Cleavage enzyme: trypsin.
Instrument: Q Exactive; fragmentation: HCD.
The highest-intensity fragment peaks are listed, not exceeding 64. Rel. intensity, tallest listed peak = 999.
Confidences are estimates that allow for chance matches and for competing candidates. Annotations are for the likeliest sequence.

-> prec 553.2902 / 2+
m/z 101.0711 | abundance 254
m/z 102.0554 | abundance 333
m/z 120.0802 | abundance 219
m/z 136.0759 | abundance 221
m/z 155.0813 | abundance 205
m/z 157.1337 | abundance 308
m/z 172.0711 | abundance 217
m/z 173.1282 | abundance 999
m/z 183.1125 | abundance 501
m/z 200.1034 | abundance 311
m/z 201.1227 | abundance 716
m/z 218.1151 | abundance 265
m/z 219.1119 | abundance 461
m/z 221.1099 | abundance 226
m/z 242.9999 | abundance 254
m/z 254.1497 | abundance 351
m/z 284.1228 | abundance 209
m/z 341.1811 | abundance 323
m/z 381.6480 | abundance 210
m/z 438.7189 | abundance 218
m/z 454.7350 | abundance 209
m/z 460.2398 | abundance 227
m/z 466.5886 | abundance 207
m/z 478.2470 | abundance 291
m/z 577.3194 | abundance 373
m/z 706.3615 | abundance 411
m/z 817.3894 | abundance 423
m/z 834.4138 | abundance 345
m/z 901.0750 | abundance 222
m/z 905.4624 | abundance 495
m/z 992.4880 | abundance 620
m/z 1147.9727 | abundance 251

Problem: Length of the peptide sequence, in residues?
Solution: Peptide length = 10 residues.

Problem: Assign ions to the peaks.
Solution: 478.25 is y4; 577.32 is y5; 706.36 is y6; 834.41 is y7; 905.46 is y8; 992.49 is y9; 201.12 is b2; 460.24 is y4-H2O; 817.39 is y7-NH3; 183.11 is b2-H2O; 254.15 is b3-H2O; 173.13 is a2; 200.10 is AQ internal; 101.07 is imm(Q); 102.06 is imm(E)

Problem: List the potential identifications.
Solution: LSAQEVETTK
Assignment confidence: 99%